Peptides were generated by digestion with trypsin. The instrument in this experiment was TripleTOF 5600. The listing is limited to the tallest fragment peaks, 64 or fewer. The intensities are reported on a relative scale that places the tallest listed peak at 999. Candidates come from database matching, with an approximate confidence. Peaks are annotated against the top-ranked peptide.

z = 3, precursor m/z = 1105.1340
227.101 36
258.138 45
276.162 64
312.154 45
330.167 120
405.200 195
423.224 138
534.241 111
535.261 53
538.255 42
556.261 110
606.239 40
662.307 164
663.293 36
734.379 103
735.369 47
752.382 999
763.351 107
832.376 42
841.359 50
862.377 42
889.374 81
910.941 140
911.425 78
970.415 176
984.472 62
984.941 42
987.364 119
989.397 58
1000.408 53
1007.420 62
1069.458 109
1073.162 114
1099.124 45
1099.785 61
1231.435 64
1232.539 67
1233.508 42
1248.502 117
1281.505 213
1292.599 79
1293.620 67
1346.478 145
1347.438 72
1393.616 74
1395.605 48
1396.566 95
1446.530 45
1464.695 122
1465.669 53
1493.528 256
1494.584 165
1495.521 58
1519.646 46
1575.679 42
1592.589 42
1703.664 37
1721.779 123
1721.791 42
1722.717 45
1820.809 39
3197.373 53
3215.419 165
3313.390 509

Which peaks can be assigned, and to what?
- y3, 405.20
- y4, 534.24
- y6, 662.31
- y7, 763.35
- y9, 987.36
- y11, 1231.44
- y12, 1346.48
- y13, 1493.53
- y14, 1592.59
- y23^2+, 1281.51
- b3, 330.17
- b5, 556.26
- b7, 752.38
- b12, 1292.60
- b14, 1464.70
- b16, 1721.79
- y8-H3PO4, 832.38
- y9-H3PO4, 889.37
- y12-H3PO4, 1248.50
- y23-H3PO4^2+, 1232.54
- b3-H2O, 312.15
- b5-H2O, 538.26
- b7-H2O, 734.38
- p-H2O^3+, 1099.12
- p, 3313.39
- internal PE, 227.10
- internal PEPV, 423.22

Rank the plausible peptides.
EVTPEPVPENEATAQEVFDDEGS(+79.97)TGAEEEK - 95%

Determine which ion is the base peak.
You are looking at b7 at m/z 752.382, which corresponds to the first 7 residues (EVTPEPV), charge 1+.

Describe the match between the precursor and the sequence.
Compared with the calculated m/z (1105.1312), the error amounts to +2.5 ppm.

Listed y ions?
y3, y4, y6, y7, y9, y11, y12, y13, y14 and y23.

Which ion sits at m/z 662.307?
At m/z 662.307 the ion is y6, which denotes the last 6 residues (GAEEEK), charge 1+.